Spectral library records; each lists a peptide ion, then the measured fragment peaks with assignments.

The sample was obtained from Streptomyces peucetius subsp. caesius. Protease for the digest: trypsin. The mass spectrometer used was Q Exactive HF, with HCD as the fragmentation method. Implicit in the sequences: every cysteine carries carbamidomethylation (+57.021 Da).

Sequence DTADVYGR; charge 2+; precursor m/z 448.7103
65.7834 4
67.6977 4
70.0660 20
72.0814 41 Imm-V
74.0607 12 Imm-T
79.9268 4
84.0449 13
84.0813 15
86.0971 37
88.0398 12 a1
89.5643 4
100.0761 5
101.0711 9
110.0717 25
111.0559 8
115.0868 10
116.0712 4
118.2844 5
126.0551 15
127.0867 9
129.0657 11
129.1023 15
136.0759 32 Imm-Y
141.0651 5
143.1181 20
144.0655 100
145.0968 12 internal TA-CO
147.1127 5
153.0660 6
155.0813 7 internal TA-H2O
155.1191 6
158.0922 10 y1-NH3
159.0769 9 internal AD-CO
171.0764 13
171.1124 6
172.1065 5
173.0925 12 internal TA
175.1188 40 y1
176.2364 4
187.0715 9 internal AD
189.0869 98 a2
199.0715 94 b2-H2O
201.1237 5
207.1128 7
215.1142 7 y2-NH3
217.0822 45 b2
223.1077 15
224.6812 20
232.1407 22 y2
235.1449 4
240.1333 5
242.1133 9
251.1502 10
253.0919 5
270.1076 27 b3-H2O
272.1705 21
286.1403 6 internal ADV
288.1181 6 b3
301.5081 11
305.3872 5
333.1871 10
360.0327 5
361.0256 5
362.0252 10
378.1743 20 y3-NH3
385.1355 7 b4-H2O
395.2035 66 y3
403.1452 12 b4
416.6944 6
424.5816 6
494.2724 74 y4
519.2515 17
556.8005 5
587.3506 5
609.2977 73 y5
680.3365 55 y6
Confidence: very high, 99%

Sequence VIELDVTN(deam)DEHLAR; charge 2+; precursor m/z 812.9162
120.0815 6
129.1024 22
130.0647 6
130.0866 9
136.0758 24
143.1183 21
147.1128 20
159.0915 12
171.1129 9
175.1192 35 y1
183.1491 17
185.1285 8
185.1651 68 a2
187.1439 18
197.1283 16
199.1078 6
200.1402 19
211.1448 7
213.1596 45 b2
215.1395 25
226.1552 14
228.1338 12
242.1494 28
243.1339 10
244.0925 12
244.1658 71
246.1563 8 y2
255.1489 10
258.1437 7
268.1655 11
272.1744 17
284.1959 25
286.1762 11
301.1869 15
301.5175 17
304.1616 32
310.2122 10
312.1569 6
315.1287 13
316.1152 8
325.1863 13
327.2006 7
327.2394 24
340.1493 6
340.2253 10
342.2039 19 b3
343.1987 13
345.2134 66
355.2346 63
358.1601 8
363.1862 8
367.2345 11
385.2460 7
386.1657 7
393.2527 8
410.2760 7
411.2611 13
412.2574 8
423.2979 8
428.2870 19
429.2327 6
438.2715 100
440.3213 16
453.3063 10
456.2833 75
468.3187 15
496.3024 10 y4
506.3327 9
520.2339 12
523.3610 10
524.3483 20
529.3346 16
541.3703 30
542.3802 8
551.3557 81
569.3648 44
619.3091 7
625.3378 13 y5
702.3639 6
702.8730 11
740.3707 20 y6
741.3236 16
768.5039 20
782.3718 7
794.5134 59
815.4670 10
839.3859 6
855.3937 18 y7
928.5595 10
956.4429 40 y8
958.4832 8
994.4544 6
1022.4753 12
1055.5045 18 y9
1141.5552 6
1170.5314 32 y10
1185.5226 7
1212.5798 6
1283.6243 12 y11
1412.6980 13
Confidence: very high, 99%